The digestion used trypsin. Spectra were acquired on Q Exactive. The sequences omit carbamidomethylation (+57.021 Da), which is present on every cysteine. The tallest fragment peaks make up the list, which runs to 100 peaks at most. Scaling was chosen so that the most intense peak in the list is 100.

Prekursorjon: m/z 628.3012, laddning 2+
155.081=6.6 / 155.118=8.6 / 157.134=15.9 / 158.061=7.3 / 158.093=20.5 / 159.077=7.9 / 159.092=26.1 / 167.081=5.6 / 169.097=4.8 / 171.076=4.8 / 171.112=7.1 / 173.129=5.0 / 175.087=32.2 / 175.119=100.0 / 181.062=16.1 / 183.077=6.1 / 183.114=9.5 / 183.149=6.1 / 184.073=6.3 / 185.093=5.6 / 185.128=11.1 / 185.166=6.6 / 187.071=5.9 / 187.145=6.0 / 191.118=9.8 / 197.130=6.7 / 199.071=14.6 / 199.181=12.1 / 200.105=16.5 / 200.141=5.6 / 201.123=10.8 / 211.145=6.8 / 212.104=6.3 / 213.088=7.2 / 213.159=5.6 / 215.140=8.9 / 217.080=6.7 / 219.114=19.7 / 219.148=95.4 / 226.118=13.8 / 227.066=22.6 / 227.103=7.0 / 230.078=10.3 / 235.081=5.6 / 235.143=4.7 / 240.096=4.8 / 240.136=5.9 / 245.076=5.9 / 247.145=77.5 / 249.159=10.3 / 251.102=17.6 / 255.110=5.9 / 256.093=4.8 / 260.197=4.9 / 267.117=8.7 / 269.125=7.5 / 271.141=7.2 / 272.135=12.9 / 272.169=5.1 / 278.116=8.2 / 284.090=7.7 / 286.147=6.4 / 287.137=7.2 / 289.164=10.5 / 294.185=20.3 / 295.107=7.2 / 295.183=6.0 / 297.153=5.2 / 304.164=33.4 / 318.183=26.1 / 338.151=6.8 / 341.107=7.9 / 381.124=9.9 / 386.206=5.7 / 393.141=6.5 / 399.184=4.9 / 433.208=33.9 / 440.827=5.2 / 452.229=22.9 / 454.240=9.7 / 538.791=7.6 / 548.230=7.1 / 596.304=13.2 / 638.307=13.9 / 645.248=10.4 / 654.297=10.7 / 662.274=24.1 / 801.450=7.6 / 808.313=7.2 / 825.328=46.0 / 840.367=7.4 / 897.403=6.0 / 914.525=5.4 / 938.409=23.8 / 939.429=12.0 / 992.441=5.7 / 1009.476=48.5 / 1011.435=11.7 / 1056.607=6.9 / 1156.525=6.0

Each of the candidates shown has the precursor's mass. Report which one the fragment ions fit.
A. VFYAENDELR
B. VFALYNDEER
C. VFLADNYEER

VFALYNDEER, choice B. Tally of matched b and y ions: 4 for A, 11 for B and 7 for C.

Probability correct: 99%
Ions assigned:
175.12 y1
219.15 a2
247.15 b2
1009.48 y8
825.33 y6
433.21 y3
304.16 y2
318.18 b3
662.27 y5
938.41 y7
227.07 int DE-H2O
158.09 y1-NH3
219.11 int FA
157.13 int AL-CO
185.13 int AL
645.25 y5-NH3
230.08 int ND
191.12 int FA-CO
278.12 int YN
287.14 y2-NH3
808.31 y6-NH3
548.23 y4
217.08 int DE-CO
393.14 int YND
286.15 y2-H2O
1156.53 y9
245.08 int DE
992.44 y8-NH3